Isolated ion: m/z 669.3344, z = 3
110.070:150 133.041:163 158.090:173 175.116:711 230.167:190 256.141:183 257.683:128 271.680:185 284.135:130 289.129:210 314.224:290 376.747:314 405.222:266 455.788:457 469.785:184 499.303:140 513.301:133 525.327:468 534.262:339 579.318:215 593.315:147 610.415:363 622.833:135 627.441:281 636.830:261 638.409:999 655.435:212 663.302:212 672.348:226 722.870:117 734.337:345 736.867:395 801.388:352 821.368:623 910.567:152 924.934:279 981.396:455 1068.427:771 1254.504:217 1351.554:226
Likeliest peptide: (tmt)-VRGLPWSC(cam)SAEEVMR (prob. 99%)
Calculated mass: 2005.0076 Da | Mass error: -13.1 ppm | Matched intensity: 79% | Bond coverage: 11 of 14 | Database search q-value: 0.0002 | Taxon: Mus musculus | Residues the ladder does not order: V1-G3, V13-M14
Assigned peaks:
- y1+, 175.12
- y3+, 405.22
- y4+, 534.26
- y5+, 663.30
- y6+, 734.34
- y7+, 821.37
- y8+, 981.40
- y9+, 1068.43
- y10+, 1254.50
- y11+, 1351.55
- b3++, 271.68
- b4+, 655.44
- b5++, 376.75
- b6++, 469.79
- b7++, 513.30
- b8++, 593.32
- b9++, 636.83
- b10++, 672.35
- b11++, 736.87
- b12++, 801.39
- y1-NH3+, 158.09
- y2-NH3+, 289.13
- b3-NH3+, 525.33
- b4-NH3+, 638.41
- a4+, 627.44
- int PW-CO, 256.14
- int PW, 284.14
- C(cam) immonium, 133.04
- whole tag, 230.17

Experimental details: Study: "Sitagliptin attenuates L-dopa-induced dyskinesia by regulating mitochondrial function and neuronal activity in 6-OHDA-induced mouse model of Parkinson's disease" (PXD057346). Sample species: Mus musculus. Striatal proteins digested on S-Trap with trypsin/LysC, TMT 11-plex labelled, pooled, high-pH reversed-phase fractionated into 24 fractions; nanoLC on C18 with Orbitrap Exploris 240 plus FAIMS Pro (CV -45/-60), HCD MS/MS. Peptides were produced with trypsin as the protease. Instrument: Orbitrap Exploris 240, HCD.